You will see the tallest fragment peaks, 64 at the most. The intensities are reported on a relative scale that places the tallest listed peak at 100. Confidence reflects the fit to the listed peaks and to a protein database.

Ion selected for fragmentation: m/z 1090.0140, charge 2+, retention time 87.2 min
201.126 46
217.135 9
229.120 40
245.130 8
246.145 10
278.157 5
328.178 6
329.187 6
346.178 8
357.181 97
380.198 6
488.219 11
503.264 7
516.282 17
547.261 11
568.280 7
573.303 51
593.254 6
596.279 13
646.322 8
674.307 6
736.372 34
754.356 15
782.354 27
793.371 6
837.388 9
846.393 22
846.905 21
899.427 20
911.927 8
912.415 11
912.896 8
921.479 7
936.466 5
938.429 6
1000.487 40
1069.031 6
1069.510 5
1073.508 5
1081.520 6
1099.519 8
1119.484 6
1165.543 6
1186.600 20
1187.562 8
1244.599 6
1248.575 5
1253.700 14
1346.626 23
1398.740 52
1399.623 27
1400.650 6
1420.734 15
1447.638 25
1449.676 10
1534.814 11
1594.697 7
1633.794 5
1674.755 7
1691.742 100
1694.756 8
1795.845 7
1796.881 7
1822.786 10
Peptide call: DIQMPFTC(cam)SVTYYGPSGQK
Probability correct: 0.99
Modified residues: carbamidomethylation on C8; Chemical formula: C96H143N23O31S2; Mass error: +17.1 ppm; Explained intensity: 60%; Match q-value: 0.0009; Protein: CD166 antigen (ALCAM, Q13740); Cleavage: one end was not made by the enzyme
Matched peaks:
201.126 46 a2+
217.135 9 PF-CO internal
229.120 40 b2+
245.130 8 PF internal
246.145 10 ?
278.157 5 ?
328.178 6 ?
329.187 6 a3+
346.178 8 PFT internal
357.181 97 b3+
380.198 6 ?
488.219 11 b4+
503.264 7 ?
516.282 17 y5+
547.261 11 ?
568.280 7 ?
573.303 51 y6+
593.254 6 ?
596.279 13 ?
646.322 8 ?
674.307 6 ?
736.372 34 y7+
754.356 15 ?
782.354 27 ?
793.371 6 ?
837.388 9 y15-H2O++
846.393 22 y15++
846.905 21 ?
899.427 20 y8+
911.927 8 y16++
912.415 11 ?
912.896 8 ?
921.479 7 ?
936.466 5 ?
938.429 6 ?
1000.487 40 y9+
1069.031 6 ?
1069.510 5 ?
1073.508 5 ?
1081.520 6 y10-H2O+
1099.519 8 ?
1119.484 6 ?
1165.543 6 ?
1186.600 20 y11+
1187.562 8 ?
1244.599 6 ?
1248.575 5 ?
1253.700 14 ?
1346.626 23 y12+
1398.740 52 ?
1399.623 27 ?
1400.650 6 ?
1420.734 15 ?
1447.638 25 y13+
1449.676 10 ?
1534.814 11 ?
1594.697 7 y14+
1633.794 5 ?
1674.755 7 y15-NH3+
1691.742 100 y15+
1694.756 8 ?
1795.845 7 ?
1796.881 7 ?
1822.786 10 y16+

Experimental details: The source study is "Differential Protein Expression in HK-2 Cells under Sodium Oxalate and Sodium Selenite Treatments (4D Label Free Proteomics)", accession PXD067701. This sample is of Homo sapiens origin. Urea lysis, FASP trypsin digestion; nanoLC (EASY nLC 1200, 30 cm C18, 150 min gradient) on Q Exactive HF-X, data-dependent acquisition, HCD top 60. Recorded for this sample: strain: HK-2; material: cells. The peptides come from proteins digested with trypsin. The fragments were produced by HCD.